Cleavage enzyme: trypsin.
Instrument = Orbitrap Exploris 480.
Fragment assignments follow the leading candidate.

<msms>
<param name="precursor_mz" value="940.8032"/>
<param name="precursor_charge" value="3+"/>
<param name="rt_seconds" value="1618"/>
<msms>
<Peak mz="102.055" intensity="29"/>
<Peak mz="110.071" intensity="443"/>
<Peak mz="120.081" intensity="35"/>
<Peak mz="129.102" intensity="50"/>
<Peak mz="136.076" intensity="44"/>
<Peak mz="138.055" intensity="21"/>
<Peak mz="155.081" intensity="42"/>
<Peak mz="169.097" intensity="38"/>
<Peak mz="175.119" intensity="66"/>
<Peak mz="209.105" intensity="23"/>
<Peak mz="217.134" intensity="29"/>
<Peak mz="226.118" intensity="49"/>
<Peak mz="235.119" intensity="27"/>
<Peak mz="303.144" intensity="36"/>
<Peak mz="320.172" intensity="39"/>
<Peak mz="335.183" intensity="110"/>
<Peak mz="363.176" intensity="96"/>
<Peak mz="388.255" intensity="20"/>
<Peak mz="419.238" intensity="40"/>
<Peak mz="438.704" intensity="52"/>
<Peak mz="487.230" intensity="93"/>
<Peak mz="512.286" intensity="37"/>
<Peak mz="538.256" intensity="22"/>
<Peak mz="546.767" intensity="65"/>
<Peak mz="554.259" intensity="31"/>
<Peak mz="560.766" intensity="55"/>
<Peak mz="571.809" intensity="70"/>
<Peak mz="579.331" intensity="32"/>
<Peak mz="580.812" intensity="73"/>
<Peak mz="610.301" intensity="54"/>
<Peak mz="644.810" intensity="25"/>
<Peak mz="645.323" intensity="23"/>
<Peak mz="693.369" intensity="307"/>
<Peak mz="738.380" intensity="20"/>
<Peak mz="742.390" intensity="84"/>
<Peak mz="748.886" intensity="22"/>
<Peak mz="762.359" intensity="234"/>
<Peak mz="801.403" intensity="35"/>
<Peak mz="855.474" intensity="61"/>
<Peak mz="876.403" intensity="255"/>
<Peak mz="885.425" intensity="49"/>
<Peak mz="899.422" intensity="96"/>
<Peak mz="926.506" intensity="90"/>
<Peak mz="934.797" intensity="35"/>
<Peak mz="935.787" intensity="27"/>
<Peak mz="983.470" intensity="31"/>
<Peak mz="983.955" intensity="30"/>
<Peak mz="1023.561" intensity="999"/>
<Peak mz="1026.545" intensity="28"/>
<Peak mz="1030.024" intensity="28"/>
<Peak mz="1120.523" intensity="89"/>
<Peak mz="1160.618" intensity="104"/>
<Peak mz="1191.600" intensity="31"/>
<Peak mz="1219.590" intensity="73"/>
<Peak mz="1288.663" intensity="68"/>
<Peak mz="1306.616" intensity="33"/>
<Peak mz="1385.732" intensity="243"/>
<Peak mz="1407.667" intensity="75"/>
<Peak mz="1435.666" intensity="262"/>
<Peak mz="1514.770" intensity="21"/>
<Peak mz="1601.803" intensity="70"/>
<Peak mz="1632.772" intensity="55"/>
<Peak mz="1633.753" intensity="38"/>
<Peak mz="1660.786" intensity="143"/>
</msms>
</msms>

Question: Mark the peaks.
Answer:
  102.06 imm(E)
  110.07 imm(H)
  120.08 imm(F)
  136.08 imm(Y)
  155.08 PG internal
  169.10 PA internal
  175.12 y(1)
  209.11 AH internal
  226.12 PGA internal
  235.12 HP internal
  303.14 b(2)-NH3
  320.17 b(2)
  363.18 PGAH internal
  419.24 b(3)
  438.70 b(7)++
  487.23 b(8)++
  512.29 y(9)++
  560.77 b(9)++
  579.33 y(5)
  580.81 y(10)++
  610.30 b(10)++
  644.81 b(11)-H2O++
  693.37 y(13)++
  742.39 y(6)
  748.89 y(14)-H2O++
  762.36 b(6)
  801.40 y(15)++
  855.47 y(7)
  876.40 b(7)
  899.42 b(16)++
  926.51 y(8)
  934.80 precursor-H2O+++
  983.47 b(18)++
  1023.56 y(9)
  1030.02 y(19)++
  1120.52 b(9)
  1160.62 y(10)
  1191.60 a(10)
  1219.59 b(10)
  1288.66 y(12)
  1306.62 b(11)
  1385.73 y(13)
  1407.67 a(12)
  1435.67 b(12)
  1514.77 y(14)
  1601.80 y(15)
  1660.79 b(15)

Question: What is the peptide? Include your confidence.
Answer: YRVPMDNPFVSEPGAHPAIYAYGIR
Assignment confidence: 99%
Other possibilities: none in contention

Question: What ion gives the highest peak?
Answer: The annotation at m/z 1023.561 is y(9), which stands for the last 9 residues (PAIYAYGIR), charge 1+.

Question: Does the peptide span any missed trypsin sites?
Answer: After R2; 1 in total.

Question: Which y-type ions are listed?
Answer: y1, y5, y6, y7, y8, y9, y10, y12, y13, y14, y15 and y19.

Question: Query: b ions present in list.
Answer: b2, b3, b6, b7, b8, b9, b10, b11, b12, b15, b16 and b18.